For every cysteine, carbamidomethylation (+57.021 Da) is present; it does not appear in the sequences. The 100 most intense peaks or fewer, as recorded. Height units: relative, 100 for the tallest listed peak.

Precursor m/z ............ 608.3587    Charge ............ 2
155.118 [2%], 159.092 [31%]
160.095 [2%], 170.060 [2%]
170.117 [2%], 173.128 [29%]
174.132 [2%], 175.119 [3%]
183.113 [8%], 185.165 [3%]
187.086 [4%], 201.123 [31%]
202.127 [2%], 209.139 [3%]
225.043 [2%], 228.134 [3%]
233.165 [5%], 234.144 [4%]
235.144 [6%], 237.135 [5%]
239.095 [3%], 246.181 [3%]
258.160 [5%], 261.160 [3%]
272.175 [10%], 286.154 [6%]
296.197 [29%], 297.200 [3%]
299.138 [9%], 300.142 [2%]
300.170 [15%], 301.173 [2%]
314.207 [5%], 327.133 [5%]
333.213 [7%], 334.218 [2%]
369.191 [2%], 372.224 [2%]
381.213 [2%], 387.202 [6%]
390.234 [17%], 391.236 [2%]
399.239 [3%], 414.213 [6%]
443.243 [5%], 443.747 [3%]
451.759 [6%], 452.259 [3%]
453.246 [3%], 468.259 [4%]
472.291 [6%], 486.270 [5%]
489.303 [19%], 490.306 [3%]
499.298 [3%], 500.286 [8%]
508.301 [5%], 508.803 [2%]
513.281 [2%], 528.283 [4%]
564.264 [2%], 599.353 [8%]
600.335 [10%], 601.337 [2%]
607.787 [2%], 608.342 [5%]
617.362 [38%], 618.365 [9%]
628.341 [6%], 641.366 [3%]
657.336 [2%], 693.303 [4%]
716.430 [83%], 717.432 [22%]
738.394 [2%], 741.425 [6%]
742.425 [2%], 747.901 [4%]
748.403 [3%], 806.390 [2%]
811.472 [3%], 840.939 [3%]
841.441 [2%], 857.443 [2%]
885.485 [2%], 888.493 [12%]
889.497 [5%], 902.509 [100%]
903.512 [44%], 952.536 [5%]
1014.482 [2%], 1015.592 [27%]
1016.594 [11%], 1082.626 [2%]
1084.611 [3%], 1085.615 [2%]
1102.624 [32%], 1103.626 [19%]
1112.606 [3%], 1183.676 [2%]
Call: ISIWVQVGSVK (confidence 0.99)
Mods: none; Intensity explained: 82%; Precursor neutral mass: 1214.703 Da; Order not fixed by the main ion series: V10-K11
Annotation:
- 159.092: imm. W
- 160.095: imm. W M+1
- 173.128: a2
- 174.132: a2 M+1
- 183.113: b2-H2O
- 201.123: b2
- 202.127: b2 M+1
- 228.134: int. VQ
- 246.181: y2
- 258.160: int. WV-CO
- 272.175: int. IW-CO
- 286.154: int. WV
- 296.197: b3-H2O
- 297.200: b3-H2O M+1
- 300.170: int. IW
- 301.173: int. IW M+1
- 314.207: b3
- 333.213: y3
- 334.218: y3 M+1
- 369.191: int. SIW-H2O
- 372.224: y4-H2O
- 387.202: int. SIW
- 390.234: y4
- 391.236: y4 M+1
- 399.239: int. IWV
- 414.213: int. WVQ
- 443.243: y8-NH3^2
- 443.747: y8-NH3^2 M+1
- 451.759: y8^2
- 452.259: y8^2 M+1
- 472.291: a4
- 486.270: int. SIWV
- 489.303: y5
- 490.306: y5 M+1
- 499.298: y9-H2O^2
- 500.286: b4
- 508.301: y9^2
- 508.803: y9^2 M+1
- 513.281: int. WVQV
- 599.353: b5
- 600.335: y6-NH3
- 601.337: y6-NH3 M+1
- 617.362: y6
- 618.365: y6 M+1
- 716.430: y7
- 717.432: y7 M+1
- 885.485: y8-NH3
- 902.509: y8
- 903.512: y8 M+1
- 1015.592: y9
- 1016.594: y9 M+1
- 1084.611: y10-H2O
- 1085.615: y10-H2O M+1
- 1102.624: y10
- 1103.626: y10 M+1

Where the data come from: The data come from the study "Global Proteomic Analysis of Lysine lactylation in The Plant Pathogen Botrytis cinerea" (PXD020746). Mycelia grown in YEPD, lysed in urea buffer, TCA/acetone precipitated, trypsin digested, high-pH reverse-phase fractionated, anti-lactyllysine immunoaffinity enriched; nanoLC C18 reversed-phase, Q Exactive Orbitrap data-dependent MS/MS. Conditions of this sample: organism: Botrytis cinerea; strain: B05.10; material: mycelium; genotype: wild type; medium: YEPD; extract: anti-lactyllysine enriched tryptic peptides. Cleavage enzyme: trypsin. Measured on Q Exactive HF (HCD).